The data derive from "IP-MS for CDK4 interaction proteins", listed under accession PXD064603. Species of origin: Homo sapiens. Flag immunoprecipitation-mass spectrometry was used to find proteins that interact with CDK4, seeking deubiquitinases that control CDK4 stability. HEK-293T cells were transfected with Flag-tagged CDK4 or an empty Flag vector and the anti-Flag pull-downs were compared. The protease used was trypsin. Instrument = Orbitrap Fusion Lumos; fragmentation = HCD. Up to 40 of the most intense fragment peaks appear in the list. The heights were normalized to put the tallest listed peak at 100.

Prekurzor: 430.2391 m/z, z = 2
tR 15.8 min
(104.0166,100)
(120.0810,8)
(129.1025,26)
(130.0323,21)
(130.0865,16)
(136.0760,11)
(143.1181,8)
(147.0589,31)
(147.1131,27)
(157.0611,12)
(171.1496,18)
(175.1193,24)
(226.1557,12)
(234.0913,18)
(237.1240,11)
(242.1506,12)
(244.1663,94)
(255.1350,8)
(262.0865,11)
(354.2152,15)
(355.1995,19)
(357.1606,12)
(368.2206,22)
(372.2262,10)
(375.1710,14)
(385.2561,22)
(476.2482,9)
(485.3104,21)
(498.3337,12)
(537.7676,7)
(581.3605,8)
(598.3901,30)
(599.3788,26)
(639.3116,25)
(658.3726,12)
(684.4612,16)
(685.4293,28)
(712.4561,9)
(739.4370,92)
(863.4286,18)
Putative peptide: C(pam)SLLQPK - 0.90
Modified residues: propionamide on C1
Mass error: +0.4 ppm
Matched intensity: 43%
Backbone bonds with an ion: 6 of 6
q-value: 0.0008
Organism: Homo sapiens
Order taken from the database: none
Fragment matches: 129.1025 is y1-H2O; 130.0865 is y1-NH3; 147.0589 is a1; 147.1131 is y1; 226.1557 is y2-H2O; 234.0913 is a2; 244.1663 is y2; 262.0865 is b2; 354.2152 is y3-H2O; 355.1995 is y3-NH3; 357.1606 is b3-H2O; 372.2262 is y3; 375.1710 is b3; 485.3104 is y4; 598.3901 is y5; 685.4293 is y6